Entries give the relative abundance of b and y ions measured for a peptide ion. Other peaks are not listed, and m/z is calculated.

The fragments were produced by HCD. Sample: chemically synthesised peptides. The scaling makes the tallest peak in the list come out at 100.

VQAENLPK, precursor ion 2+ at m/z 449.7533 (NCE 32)
147.113[7] [y1]
228.134[32] [b2]
244.166[86] [y2]
299.171[3] [b3]
357.250[10] [y3]
400.219[14] [y7^2]
428.214[9] [b4]
471.293[13] [y4]
600.335[14] [y5]
671.372[100] [y6]
799.431[20] [y7]

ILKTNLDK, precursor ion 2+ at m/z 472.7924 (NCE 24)
147.113[12] [y1]
227.175[28] [b2]
262.140[5] [y2]
355.270[1] [b3]
359.708[33] [y6^2]
375.224[1] [y3]
399.740[2] [b7^2]
416.250[37] [y7^2]
456.318[1] [b4]
489.267[5] [y4]
590.314[33] [y5]
683.445[3] [b6]
718.409[100] [y6]
798.472[11] [b7]
831.493[28] [y7]

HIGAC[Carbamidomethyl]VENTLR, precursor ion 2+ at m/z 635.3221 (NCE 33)
175.119[6] [y1]
251.150[33] [b2]
288.203[1] [y2]
308.172[2] [b3]
379.209[2] [b4]
389.251[1] [y3]
503.294[5] [y4]
539.240[1] [b5]
566.793[1] [y10^2]
632.336[3] [y5]
638.308[1] [b6]
731.405[4] [y6]
891.435[7] [y7]
962.472[6] [y8]
1019.494[100] [y9]
1132.578[23] [y10]

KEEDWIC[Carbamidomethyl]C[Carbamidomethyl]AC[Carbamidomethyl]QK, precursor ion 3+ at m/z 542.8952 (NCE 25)
147.113[8] [y1]
253.623[1] [y4^2]
258.145[5] [b2]
275.171[3] [y2]
333.639[7] [y5^2]
344.650[8] [b5^2]
387.187[13] [b3]
401.193[6] [b6^2]
413.654[45] [y6^2]
435.202[13] [y3]
470.196[7] [y7^2]
481.208[4] [b7^2]
502.214[8] [b4]
506.239[22] [y4]
563.236[2] [y8^2]
666.270[57] [y5]
688.294[93] [b5]
801.378[46] [b6]
826.300[100] [y6]
939.385[3] [y7]
961.408[5] [b7]

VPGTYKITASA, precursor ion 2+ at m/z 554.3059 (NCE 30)
177.087[15] [y2]
197.128[8] [b2]
248.124[2] [y3]
254.150[2] [b3]
349.172[1] [y4]
466.266[2] [b9^2]
504.772[100] [y10^2]
509.782[2] [b10^2]
590.351[3] [y6]
753.414[5] [y7]
759.440[2] [b7]
854.462[4] [y8]
911.483[15] [y9]
931.525[3] [b9]
1008.536[6] [y10]